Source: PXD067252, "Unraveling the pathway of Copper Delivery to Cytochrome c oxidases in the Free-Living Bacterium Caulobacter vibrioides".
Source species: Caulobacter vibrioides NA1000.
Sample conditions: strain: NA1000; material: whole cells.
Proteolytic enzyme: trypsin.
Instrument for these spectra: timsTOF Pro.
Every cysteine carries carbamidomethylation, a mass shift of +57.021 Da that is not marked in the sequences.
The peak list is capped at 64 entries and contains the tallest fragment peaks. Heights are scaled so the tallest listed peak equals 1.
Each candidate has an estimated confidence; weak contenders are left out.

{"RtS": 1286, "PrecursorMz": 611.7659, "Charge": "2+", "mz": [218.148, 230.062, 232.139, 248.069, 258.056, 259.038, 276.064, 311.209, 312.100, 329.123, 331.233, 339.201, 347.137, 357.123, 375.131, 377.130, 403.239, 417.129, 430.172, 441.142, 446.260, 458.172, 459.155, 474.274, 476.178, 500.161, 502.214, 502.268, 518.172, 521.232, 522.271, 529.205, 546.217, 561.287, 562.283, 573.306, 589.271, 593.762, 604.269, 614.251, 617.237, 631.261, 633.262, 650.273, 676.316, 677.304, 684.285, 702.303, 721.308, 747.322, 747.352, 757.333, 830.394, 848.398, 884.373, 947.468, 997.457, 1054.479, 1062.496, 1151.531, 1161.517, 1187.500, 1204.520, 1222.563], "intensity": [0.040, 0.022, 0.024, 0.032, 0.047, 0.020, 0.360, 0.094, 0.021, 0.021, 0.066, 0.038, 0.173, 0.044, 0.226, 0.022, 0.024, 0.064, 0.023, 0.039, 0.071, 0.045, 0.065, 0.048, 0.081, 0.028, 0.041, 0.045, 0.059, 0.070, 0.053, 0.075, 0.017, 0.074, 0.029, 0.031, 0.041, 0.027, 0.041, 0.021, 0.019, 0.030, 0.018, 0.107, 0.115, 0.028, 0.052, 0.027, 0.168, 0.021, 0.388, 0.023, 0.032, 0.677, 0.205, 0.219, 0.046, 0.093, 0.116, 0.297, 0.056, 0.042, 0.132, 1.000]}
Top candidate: CDVTADDDLAK
P(correct): 99%
Alternatives: none
Mods: only the fixed ones
Elemental formula: C48H79N13O22S
Precursor mass error: -0.9 ppm
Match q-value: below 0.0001
Protein: D-xylose 1-dehydrogenase (CCNA_00092, A0A0H3C5X9)
Residues: 60-70
Taxon: Caulobacter vibrioides
Precursor neutral mass: 1221.517 Da
Annotated peaks:
ion	m/z
y8	848.398
y7	747.352
b2	276.064
b3	375.131
y9	947.468
a3	347.137
y10	1062.496
y6	676.316
b4	476.178
b5-H2O	529.205
y5	561.287
y4	446.260
y3	331.233
b2-H2O	258.056
b4-H2O	458.172
b3-H2O	357.123
y2	218.148
a2	248.069
y8-H2O	830.394